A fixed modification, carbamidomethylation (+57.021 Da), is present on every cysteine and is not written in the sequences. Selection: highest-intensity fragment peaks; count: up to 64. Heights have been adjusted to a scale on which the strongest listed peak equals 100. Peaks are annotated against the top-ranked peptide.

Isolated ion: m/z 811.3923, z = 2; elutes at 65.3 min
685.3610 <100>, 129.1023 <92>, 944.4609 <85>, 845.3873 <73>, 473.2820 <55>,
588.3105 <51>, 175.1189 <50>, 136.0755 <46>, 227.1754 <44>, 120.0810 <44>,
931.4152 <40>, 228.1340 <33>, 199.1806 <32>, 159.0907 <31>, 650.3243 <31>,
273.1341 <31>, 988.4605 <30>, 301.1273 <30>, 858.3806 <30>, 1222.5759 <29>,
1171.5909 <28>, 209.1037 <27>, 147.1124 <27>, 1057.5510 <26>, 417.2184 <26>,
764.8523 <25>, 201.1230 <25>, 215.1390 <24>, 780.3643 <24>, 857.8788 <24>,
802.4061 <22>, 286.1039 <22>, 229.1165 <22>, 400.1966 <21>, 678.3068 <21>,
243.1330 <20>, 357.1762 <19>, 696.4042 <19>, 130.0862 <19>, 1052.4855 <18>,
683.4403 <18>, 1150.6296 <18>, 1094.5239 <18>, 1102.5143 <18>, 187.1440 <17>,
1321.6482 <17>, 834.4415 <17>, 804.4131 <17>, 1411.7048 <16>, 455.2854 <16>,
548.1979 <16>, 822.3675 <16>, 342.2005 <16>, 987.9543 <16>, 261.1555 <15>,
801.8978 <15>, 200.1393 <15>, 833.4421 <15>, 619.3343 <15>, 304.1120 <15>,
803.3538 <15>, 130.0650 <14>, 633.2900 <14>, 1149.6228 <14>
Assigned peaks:
120.0810 → imm F
159.0907 → imm W
175.1189 → y(1)
273.1341 → a(2)
301.1273 → b(2)
400.1966 → b(3)
417.2184 → y(3)
780.3643 → y(6)
1094.5239 → y(9)
1222.5759 → y(10)
1321.6482 → y(11)
Interpretation: NWVQNSLTFDQNR [very strong]
Mods: none
Chemical formula: C70H104N22O23
Monoisotopic mass: 1620.7645 Da
Precursor mass error: +3.4 ppm
Taxon: Nasonia vitripennis

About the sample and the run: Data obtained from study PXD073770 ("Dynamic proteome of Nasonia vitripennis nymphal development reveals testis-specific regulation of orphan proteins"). The biological material was derived from Nasonia vitripennis. Enzyme: trypsin. Spectra were acquired on Q Exactive HF.